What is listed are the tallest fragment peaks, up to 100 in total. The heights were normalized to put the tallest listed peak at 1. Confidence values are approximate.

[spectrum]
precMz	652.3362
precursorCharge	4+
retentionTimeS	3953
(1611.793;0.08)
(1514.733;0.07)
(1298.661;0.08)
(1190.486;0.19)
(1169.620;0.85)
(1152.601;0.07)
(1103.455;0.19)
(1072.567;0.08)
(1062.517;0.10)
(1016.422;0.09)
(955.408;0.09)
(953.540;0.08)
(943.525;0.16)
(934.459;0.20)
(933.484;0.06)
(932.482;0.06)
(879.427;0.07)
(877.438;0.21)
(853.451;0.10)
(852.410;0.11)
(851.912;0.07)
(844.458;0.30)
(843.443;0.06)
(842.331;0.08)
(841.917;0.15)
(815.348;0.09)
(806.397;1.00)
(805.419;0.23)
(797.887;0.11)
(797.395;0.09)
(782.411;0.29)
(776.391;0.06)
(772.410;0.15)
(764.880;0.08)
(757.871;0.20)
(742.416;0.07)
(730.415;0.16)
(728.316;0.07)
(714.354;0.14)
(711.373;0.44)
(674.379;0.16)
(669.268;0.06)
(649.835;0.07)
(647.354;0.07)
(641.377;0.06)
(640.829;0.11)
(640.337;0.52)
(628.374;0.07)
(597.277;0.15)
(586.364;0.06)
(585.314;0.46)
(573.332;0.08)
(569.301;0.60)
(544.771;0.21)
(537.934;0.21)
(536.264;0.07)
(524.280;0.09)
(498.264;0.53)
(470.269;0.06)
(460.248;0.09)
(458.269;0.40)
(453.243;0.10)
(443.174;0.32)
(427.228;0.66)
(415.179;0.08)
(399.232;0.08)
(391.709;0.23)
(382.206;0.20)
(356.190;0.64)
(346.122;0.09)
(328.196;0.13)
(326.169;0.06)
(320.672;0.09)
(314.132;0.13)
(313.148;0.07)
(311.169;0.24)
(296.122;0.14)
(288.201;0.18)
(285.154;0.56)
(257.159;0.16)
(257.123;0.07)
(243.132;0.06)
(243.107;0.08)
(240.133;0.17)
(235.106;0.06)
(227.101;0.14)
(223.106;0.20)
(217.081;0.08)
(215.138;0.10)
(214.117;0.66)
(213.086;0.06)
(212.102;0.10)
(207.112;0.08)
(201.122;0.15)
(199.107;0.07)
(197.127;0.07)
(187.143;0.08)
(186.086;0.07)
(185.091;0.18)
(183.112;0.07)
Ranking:
1. AAAAAAAAAAAAAAPSEEPEVNGSKPVSR (99%)
Modified residues: none | Chemical formula: C109H180N34O40 | Calculated monoisotopic mass: 2605.3096 Da | Error: +2.3 ppm | Intensity explained: 70% | Bonds covered: 22 of 28 | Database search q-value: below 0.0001 | Source protein: Kinectin 1 (KTN1, A0A671USX8) | Position in protein: 147-175 | Taxon: Sparus aurata
Peaks accounted for:
185.09,internal PS
197.13,internal PV
199.11,internal EP-CO
214.12,b3
217.08,internal SE
227.10,internal EP
240.13,internal AAP
257.16,a4
285.15,b4
296.12,internal PSE-H2O
311.17,internal AAAP
314.13,internal PSE
326.17,internal PEV
328.20,y6-H2O^2
346.12,internal SEE
356.19,b5
399.23,a6
427.23,b6
443.17,internal PSEE
458.27,y4
470.27,a7
498.26,b7
537.93,y15^3
569.30,b8
585.31,y11^2
586.36,y5
640.34,b9
640.83,y12-H2O^2
649.84,y12^2
669.27,internal PSEEPE
711.37,b10
714.35,y13^2
730.42,y7
757.87,y14^2
782.41,b11
797.40,y15-H2O^2
797.89,y15-NH3^2
806.40,y15^2
841.92,y16^2
844.46,y8
853.45,b12
877.44,y17^2
943.53,y9
1072.57,y10
1152.60,y11-NH3
1169.62,y11
1298.66,y12
1514.73,y14
1611.79,y15

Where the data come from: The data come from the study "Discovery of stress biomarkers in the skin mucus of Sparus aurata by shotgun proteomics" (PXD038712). The material is from Sparus aurata. Experimental condition: material: skin mucus; treatment: hypoxia. The proteins were cleaved with trypsin. Acquired on Q Exactive.